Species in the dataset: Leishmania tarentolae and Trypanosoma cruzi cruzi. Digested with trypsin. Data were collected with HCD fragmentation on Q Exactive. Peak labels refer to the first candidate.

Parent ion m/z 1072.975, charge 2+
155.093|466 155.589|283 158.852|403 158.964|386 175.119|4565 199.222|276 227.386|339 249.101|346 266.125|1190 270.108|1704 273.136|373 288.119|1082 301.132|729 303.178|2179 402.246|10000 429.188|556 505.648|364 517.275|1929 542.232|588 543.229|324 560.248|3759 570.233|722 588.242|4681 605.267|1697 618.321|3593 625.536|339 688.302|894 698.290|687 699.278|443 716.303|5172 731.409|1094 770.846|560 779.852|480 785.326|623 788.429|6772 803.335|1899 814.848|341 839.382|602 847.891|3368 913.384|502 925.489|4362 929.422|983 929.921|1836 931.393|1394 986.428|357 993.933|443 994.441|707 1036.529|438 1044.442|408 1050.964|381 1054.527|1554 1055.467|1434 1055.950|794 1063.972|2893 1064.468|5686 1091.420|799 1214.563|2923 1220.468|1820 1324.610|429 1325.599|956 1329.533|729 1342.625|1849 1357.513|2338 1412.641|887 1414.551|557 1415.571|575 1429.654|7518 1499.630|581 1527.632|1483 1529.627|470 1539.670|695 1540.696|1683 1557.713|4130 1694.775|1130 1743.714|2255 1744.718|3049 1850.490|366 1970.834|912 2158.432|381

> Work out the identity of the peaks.
y1: 175.12
int. HQ: 266.13
b3-H2O: 270.11
int. YH-CO: 273.14
b3: 288.12
int. YH: 301.13
y2: 303.18
y3: 402.25
int. YHQ: 429.19
y4: 517.28
a5: 560.25
b5-H2O: 570.23
b5: 588.24
y5: 618.32
b6-H2O: 698.29
b6-NH3: 699.28
b6: 716.30
y6: 731.41
y13-NH3^2: 770.85
b7-H2O: 785.33
y7: 788.43
b7: 803.34
b14^2: 814.85
y14-NH3^2: 839.38
y14^2: 847.89
b8-H2O: 913.38
y8: 925.49
y15^2: 929.42
y15^2 M+1: 929.92
b8: 931.39
y16^2: 993.93
y16^2 M+1: 994.44
y9-H2O: 1036.53
y9: 1054.53
precursor-H2O^2: 1063.97
precursor-NH3^2: 1064.47
b9: 1091.42
y10: 1214.56
b10: 1220.47
y11-H2O: 1324.61
y11-NH3: 1325.60
y11: 1342.63
b12: 1414.55
y12: 1429.65
a13: 1499.63
b13: 1527.63
y13-NH3: 1540.70
y13: 1557.71
y14: 1694.78
b15: 1743.71
b15 M+1: 1744.72
b17: 1970.83

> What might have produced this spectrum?
GTEYHQSQC[Carbamidomethyl]EHGITDVQR
Estimated probability: 99%